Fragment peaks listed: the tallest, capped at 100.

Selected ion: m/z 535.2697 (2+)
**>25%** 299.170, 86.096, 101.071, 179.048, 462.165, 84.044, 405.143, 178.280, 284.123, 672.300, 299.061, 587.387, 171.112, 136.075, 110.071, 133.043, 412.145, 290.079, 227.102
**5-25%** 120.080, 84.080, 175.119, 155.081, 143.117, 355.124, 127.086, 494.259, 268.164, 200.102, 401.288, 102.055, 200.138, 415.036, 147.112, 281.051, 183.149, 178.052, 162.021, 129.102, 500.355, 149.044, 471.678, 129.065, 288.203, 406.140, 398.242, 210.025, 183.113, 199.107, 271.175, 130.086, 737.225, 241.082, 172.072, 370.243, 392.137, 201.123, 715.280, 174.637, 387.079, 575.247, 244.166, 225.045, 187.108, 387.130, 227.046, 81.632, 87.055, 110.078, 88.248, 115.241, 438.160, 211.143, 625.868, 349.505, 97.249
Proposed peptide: VAQVPLGPEC[+57.0215] (secure)
Mods: carbamidomethylation on C10
Formula: C46H76N12O15S
Calculated monoisotopic mass: 1068.5274 Da
Precursor error: -2.4 ppm
Matched intensity: 50%
Bond coverage: 7 of 9
Source protein: Glypican-1 (GPC1, P35052)
Species: Homo sapiens
Neutral mass: 1068.525 Da
Order not shown by the fragments: V1-A2, P8-E9
Marked peaks:
84.044 E-H2O immonium
86.096 L/I immonium
101.071 Q immonium
102.055 E immonium
133.043 C(cam) immonium
143.117 a2
171.112 b2
179.048 y1
268.164 int PLG
271.175 a3
284.123 int GPE
290.079 y2-H2O
299.170 b3
370.243 a4
387.130 y3-H2O
398.242 b4
405.143 y3
462.165 y4
494.259 int PLGPE
575.247 y5
672.300 y6

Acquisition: The sample was obtained from Homo sapiens. Sample conditions: material: conditioned medium; strain: leader subpopulation. The digesting enzyme was trypsin. Run on Thermo Orbitrap Fusion Lumos Tribrid, fragmented with HCD.